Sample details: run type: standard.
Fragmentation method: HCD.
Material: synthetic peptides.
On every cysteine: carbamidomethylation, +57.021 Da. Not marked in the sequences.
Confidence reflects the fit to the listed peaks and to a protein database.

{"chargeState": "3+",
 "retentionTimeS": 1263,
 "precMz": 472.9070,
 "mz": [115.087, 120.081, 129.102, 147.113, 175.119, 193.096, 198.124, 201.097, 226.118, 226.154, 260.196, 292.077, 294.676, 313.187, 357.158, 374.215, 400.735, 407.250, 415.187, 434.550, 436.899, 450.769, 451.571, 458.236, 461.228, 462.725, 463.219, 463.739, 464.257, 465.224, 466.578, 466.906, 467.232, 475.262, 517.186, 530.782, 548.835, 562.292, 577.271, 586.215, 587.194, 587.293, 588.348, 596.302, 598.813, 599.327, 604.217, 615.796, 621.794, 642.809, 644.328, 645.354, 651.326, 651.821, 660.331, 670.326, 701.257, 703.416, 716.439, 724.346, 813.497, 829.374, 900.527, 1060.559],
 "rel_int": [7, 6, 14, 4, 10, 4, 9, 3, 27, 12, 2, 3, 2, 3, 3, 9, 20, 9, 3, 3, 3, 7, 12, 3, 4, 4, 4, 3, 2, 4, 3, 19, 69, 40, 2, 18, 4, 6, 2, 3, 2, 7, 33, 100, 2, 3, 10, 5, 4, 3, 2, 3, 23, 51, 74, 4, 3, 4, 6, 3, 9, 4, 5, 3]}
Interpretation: PQMCSPKLTAQR
Confidence in the match: 99%
Chemical formula: C58H101N19O18S2; Mass error: -1.5 ppm; Cleavages seen: 10 of 11; Measured neutral mass: 1415.699 Da; Order not fixed by the main ion series: A10-Q11
Peak identities: y1 (175.119); a2 (198.124); b2 (226.118); internal PK (226.154); internal MC (292.077); y5(2+) (294.676); internal SPK (313.187); b3 (357.158); y3 (374.215); y7(2+) (407.250); b7(2+) (415.187); y8(2+) (450.769); y4-NH3 (458.236); b8-H2O(2+) (462.725); b8-NH3(2+) (463.219); precursor-H2O(3+) (466.906); precursor-NH3(3+) (467.232); y4 (475.262); b4 (517.186); y9(2+) (530.782); b5-H2O (586.215); b5-NH3 (587.194); y10-H2O(2+) (587.293); y5 (588.348); y10(2+) (596.302); b5 (604.217); b11(2+) (621.794); y11-H2O(2+) (651.326); y11-NH3(2+) (651.821); y11(2+) (660.331); y6 (716.439); y7 (813.497); b7 (829.374); y8 (900.527); y9 (1060.559)